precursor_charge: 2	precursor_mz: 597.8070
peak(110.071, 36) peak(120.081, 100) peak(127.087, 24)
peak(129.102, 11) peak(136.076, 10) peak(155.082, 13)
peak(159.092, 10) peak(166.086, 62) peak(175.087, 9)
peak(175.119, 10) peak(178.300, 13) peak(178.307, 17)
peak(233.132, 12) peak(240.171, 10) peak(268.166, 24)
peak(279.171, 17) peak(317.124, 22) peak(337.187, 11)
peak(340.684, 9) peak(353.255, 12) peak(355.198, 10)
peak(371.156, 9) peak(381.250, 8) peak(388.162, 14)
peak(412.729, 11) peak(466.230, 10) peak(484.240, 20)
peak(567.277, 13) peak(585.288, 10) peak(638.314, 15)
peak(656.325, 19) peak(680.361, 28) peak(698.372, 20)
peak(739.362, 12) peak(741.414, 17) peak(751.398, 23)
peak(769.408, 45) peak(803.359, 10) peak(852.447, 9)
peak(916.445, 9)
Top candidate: LPGISETAM[Oxidation]IF, probability 0.99
Modified residues: oxidation on M9; Calculated mass: 1193.6002 Da; Precursor mass error: -0.6 ppm; Intensity explained: 62%; Cleavages seen: 6 of 10; Source protein: Succinate dehydrogenase [ubiquinone] flavoprotein subunit, mitochondrial (O3P69_009343, A0AAW0TBB0); Residues: 383-393; Observed mass: 1193.599 Da
What each peak is: imm F (120.081) | int(PG-CO) (127.087) | int(PG) (155.082) | y1 (166.086) | a3 (240.171) | b3 (268.166) | y2 (279.171) | a4 (353.255) | int(PGIS) (355.198) | b4 (381.250) | int(PGISE) (484.240) | int(PGISET) (585.288) | b7-H2O (680.361) | b7 (698.372) | a8 (741.414) | b8-H2O (751.398) | b8 (769.408) | b9-CH4SO (852.447) | b9 (916.445)

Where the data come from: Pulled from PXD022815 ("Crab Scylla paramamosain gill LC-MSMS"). The sample was taken from Scylla paramamosain. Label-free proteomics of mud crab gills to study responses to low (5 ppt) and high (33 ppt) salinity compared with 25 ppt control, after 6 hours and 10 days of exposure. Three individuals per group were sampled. Gill proteins extracted with 8 M urea and sonication, cleaned up, separated by SDS-PAGE in five fractions, in-gel trypsin digestion, fractions pooled; C18 nanoLC with 194 min gradient on Orbitrap Fusion Lumos, DDA HCD; MaxQuant LFQ. Cleavage enzyme: trypsin. The spectra come from Orbitrap Fusion Lumos, and fragmentation was by HCD.